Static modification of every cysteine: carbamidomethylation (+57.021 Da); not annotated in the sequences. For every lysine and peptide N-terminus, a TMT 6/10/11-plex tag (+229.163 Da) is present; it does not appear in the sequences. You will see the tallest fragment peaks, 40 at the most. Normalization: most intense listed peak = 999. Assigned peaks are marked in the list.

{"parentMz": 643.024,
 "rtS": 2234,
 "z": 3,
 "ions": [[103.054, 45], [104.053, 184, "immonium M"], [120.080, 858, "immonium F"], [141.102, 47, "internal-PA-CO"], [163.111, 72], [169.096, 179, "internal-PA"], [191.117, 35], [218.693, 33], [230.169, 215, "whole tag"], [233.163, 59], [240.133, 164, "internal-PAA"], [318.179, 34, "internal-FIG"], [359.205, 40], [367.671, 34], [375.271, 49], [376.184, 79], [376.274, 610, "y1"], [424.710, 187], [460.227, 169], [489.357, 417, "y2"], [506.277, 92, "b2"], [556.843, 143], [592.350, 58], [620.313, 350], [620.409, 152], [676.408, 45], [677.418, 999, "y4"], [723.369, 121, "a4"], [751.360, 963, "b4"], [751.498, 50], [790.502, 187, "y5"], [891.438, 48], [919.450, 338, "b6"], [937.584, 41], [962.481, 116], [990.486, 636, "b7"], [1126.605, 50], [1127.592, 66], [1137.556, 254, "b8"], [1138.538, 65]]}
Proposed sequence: FENMPAAFIGMLK
Confidence: 99%
Modified residues: only the fixed ones; Elemental formula: C84[13C]8H145N17[15N]2O21S2; Observed mass: 1926.050 Da; Order taken from the database: F1-E2, N3-M4, P5-A6, G10-M11

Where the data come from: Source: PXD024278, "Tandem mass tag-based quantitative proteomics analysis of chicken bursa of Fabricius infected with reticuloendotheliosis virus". Organism: Gallus gallus. Recorded for this sample: strain: specific-pathogen-free chicken; material: bursa of Fabricius; fraction: 5. Digestion protease: trypsin. The spectra come from Q Exactive Plus, and fragmentation was by HCD.